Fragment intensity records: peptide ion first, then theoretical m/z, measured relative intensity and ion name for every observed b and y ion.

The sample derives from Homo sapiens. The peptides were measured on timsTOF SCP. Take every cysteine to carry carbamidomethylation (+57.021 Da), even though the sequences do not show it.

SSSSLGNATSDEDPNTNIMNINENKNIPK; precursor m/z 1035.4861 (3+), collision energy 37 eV
244.166;64.2 [y2]
349.135;26.4 [b4]
462.219;42.5 [b5]
471.293;85.8 [y4]
592.325;100.0 [y10^2]
633.284;36.8 [b7]
657.845;61.3 [y11^2]
704.321;37.7 [b8]
714.387;22.6 [y12^2]
927.481;61.3 [y16^2]
1049.515;29.2 [y18^2]

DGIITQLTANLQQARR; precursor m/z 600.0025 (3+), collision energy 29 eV
286.140;47.7 [b3]
399.224;37.9 [b4]
478.773;39.5 [y8^2]
500.271;39.0 [b5]
529.297;54.3 [y9^2]
585.839;40.0 [y10^2]
628.330;6.2 [b6]
649.868;27.2 [y11^2]
700.392;54.3 [y12^2]
756.934;100.0 [y13^2]
771.458;16.9 [y6]
812.444;5.1 [b15^2]

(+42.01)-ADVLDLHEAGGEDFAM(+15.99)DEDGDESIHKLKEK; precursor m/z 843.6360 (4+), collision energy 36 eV
229.082;31.2 [b2]
276.155;73.8 [y2]
328.150;69.7 [b3]
391.748;61.5 [y6^2]
404.250;9.8 [y3]
441.234;46.7 [b4]
468.227;56.5 [b8^2]
491.806;42.6 [y8^2]
503.746;100.0 [b9^2]
517.334;54.1 [y4]
556.261;26.2 [b5]
556.327;65.6 [y9^2]
625.288;50.0 [b12^2]
642.351;32.0 [y11^2]
645.429;43.4 [y5]
669.345;32.8 [b6]
682.802;46.7 [b13^2]
699.865;54.9 [y12^2]
756.336;59.8 [b14^2]
764.386;68.8 [y13^2]
782.488;39.4 [y6]
806.404;69.7 [b7]
821.900;51.7 [y14^2]
895.417;47.5 [y15^2]
895.572;46.7 [y7]
930.936;37.7 [y16^2]
935.447;60.6 [b8]
982.604;31.2 [y8]
1006.484;45.9 [b9]
1061.984;35.3 [y18^2]
1063.505;19.7 [b10]
1120.527;18.8 [b11]
1511.665;41.0 [b14]

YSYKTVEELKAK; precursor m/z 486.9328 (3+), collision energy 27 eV
251.103;33.9 [b2]
346.245;5.0 [y3]
459.329;13.6 [y4]
500.735;22.2 [b8^2]
523.316;100.0 [y9^2]
542.261;21.3 [b4]
588.372;22.6 [y5]
604.848;28.5 [y10^2]
621.324;36.6 [b10^2]
643.309;16.7 [b5]
648.364;38.5 [y11^2]
717.414;22.2 [y6]
816.483;38.0 [y7]
917.530;18.6 [y8]

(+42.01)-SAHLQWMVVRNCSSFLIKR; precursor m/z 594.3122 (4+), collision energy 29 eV
265.195;47.2 [y4^2]
303.214;54.4 [y2]
338.146;42.3 [b3]
338.729;34.3 [y5^2]
382.245;24.6 [y6^2]
383.188;45.6 [b6^2]
416.298;79.1 [y3]
451.230;64.5 [b4]
498.242;25.4 [b8^2]
529.382;82.7 [y4]
579.289;20.2 [b5]
640.848;31.4 [y10^2]
676.450;36.3 [y5]
682.848;15.7 [b11^2]
690.382;55.7 [y11^2]
739.917;100.0 [y12^2]
763.482;19.4 [y6]
765.368;35.1 [b6]
805.437;29.0 [y13^2]
806.380;20.6 [b13^2]
849.896;34.3 [b14^2]
850.515;4.0 [y7]
896.408;14.9 [b7]
898.477;18.1 [y14^2]
923.430;28.2 [b15^2]
1010.545;26.2 [y8]
1124.588;15.7 [y9]

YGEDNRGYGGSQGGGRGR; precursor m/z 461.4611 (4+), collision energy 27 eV
221.092;88.5 [b2]
232.140;41.6 [y2]
344.186;52.2 [y7^2]
368.156;51.3 [b6^2]
387.702;54.0 [y8^2]
416.213;61.1 [y9^2]
444.723;100.0 [y10^2]
445.263;37.2 [y4]
526.255;84.1 [y11^2]
535.220;44.2 [b10^2]
554.766;60.2 [y12^2]
559.306;43.4 [y6]
687.365;21.2 [y7]
792.327;58.4 [b7]

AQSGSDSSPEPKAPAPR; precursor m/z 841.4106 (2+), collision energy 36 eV
272.172;47.4 [y2]
287.135;33.0 [b3]
343.209;100.0 [y3]
344.156;36.1 [b4]
511.299;42.3 [y5]
546.215;76.3 [b6]
633.247;9.3 [b7]
720.279;60.8 [b8]
736.446;44.3 [y7]
962.542;70.1 [y9]
1136.606;45.4 [y11]

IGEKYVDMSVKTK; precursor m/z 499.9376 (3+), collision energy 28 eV
248.160;24.2 [y2]
376.255;100.0 [y3]
403.208;27.3 [b7^2]
428.250;15.6 [b4]
454.250;8.6 [y8^2]
475.324;15.6 [y4]
562.356;80.5 [y5]
591.314;37.5 [b5]
599.829;70.3 [y10^2]
690.382;20.3 [b6]
692.861;86.7 [y12^2]
693.396;39.1 [y6]
805.409;19.5 [b7]
808.423;7.8 [y7]
907.492;28.9 [y8]
936.450;28.9 [b8]
1070.555;16.4 [y9]

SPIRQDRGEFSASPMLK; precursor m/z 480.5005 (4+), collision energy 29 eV
260.197;48.1 [y2]
349.185;25.3 [b6^2]
391.237;43.2 [y3]
455.746;65.4 [b8^2]
488.290;75.9 [y4]
520.268;84.6 [b9^2]
575.322;48.1 [y5]
593.802;100.0 [b10^2]
637.318;48.1 [b11^2]
646.359;13.0 [y6]
672.836;34.0 [b12^2]
697.363;39.5 [b6]
716.352;28.4 [b13^2]

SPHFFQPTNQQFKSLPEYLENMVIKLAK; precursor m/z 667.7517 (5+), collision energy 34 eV
322.151;34.1 [b3]
331.234;47.6 [y3]
458.786;100.0 [y8^2]
459.329;41.3 [y4]
469.219;17.5 [b4]
572.413;29.4 [y5]
616.288;22.2 [b5]
656.807;48.4 [b11^2]
671.481;50.0 [y6]
730.341;57.1 [b12^2]
744.346;15.1 [b6]
837.905;31.0 [b14^2]
1045.607;11.9 [y9]